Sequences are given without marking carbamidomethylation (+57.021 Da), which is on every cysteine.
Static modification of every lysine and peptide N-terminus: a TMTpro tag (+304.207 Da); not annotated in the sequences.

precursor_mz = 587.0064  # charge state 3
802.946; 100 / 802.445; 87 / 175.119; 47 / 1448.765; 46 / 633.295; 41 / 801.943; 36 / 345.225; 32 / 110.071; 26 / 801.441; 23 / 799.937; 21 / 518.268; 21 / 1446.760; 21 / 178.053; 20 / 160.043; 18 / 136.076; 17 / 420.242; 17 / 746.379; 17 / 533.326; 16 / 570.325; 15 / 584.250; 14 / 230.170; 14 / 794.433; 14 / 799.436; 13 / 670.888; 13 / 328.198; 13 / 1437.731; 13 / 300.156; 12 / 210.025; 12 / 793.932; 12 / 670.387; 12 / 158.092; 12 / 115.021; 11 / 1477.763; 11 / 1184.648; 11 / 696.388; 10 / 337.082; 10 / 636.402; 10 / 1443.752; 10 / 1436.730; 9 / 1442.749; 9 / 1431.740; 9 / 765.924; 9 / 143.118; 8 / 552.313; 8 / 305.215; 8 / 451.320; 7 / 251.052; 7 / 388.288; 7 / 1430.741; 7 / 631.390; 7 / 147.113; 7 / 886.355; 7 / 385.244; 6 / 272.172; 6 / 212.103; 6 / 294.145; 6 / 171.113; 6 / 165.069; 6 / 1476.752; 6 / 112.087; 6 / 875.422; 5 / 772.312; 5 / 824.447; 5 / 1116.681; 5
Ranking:
1) DLYQQEKAR (0.90)
Modified residues: only the fixed ones
Explained intensity: 16%
Bonds covered: 5 of 8
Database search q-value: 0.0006
Source protein: Calcium-transporting ATPase type 2C member 1 (Atp2c1, Q80XR2)
Protein positions: 507-515
Organism: Mus musculus
Identified fragments:
* 175.119 = y1
* 136.076 = immonium Y
* 420.242 = b1
* 533.326 = b2
* 670.888 = y8++ 13C
* 670.387 = y8++
* 158.092 = y1-NH3
* 696.388 = b3
* 305.215 = intact tag
* 112.087 = immonium R-NH3
* 824.447 = b4

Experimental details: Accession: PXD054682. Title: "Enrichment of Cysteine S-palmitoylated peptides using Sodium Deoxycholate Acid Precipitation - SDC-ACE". Organisms in this study: Acyrthosiphon pisum and Mus musculus. The sample: material: tissue membrane protein fraction (pooled TMT mix of six tissues); tmt channels: kidney, heart, brain, liver, brown adipose tissue, white adipose tissue (2 replicates each), tissue mixture; extract: SDC-ACE enriched de-palmitoylated peptides; method: TMTpro labelling, high pH RP fractionation, Orbitrap Exploris 480, HCD; fraction: high pH fraction 04. Proteins were digested with trypsin. For these spectra the fragmentation method was HCD.